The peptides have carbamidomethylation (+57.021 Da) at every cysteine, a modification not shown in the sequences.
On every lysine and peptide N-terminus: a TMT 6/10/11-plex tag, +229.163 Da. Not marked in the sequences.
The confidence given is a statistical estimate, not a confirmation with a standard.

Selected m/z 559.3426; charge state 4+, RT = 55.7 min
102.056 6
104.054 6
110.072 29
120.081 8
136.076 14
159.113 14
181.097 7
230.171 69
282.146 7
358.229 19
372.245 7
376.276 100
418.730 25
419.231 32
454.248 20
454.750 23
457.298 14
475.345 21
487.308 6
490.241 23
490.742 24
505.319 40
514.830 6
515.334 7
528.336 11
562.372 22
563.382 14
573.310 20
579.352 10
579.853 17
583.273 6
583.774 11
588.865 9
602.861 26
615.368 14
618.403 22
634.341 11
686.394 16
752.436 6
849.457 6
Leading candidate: QVASMTKPTTIIEK
Certainty: confident, 99%
Other contenders: none in contention
Chemical formula: C91[13C]12H179N20[15N]3O28S | Error: +4.0 ppm | Explained intensity: 46% | Backbone bonds with an ion: 9 of 13 | Source protein: Fatty acid-binding protein, heart (Fabp3, P11404) | Position in protein: 32-45 | Organism: Mus musculus
Interpreted peaks:
y1	376.276
y2	505.319
y3	618.403
b1	358.229
b2	457.298
b3	528.336
b4	615.368
b7^2+	602.861
b10^2+	752.436
y2-H2O	487.308
immonium E	102.056
immonium M	104.054
intact tag	230.171

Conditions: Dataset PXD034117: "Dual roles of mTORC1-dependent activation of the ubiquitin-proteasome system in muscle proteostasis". This one is from Mus musculus. Sample conditions: material: skeletal muscle. Digested with trypsin. Spectra were acquired on Q Exactive HF.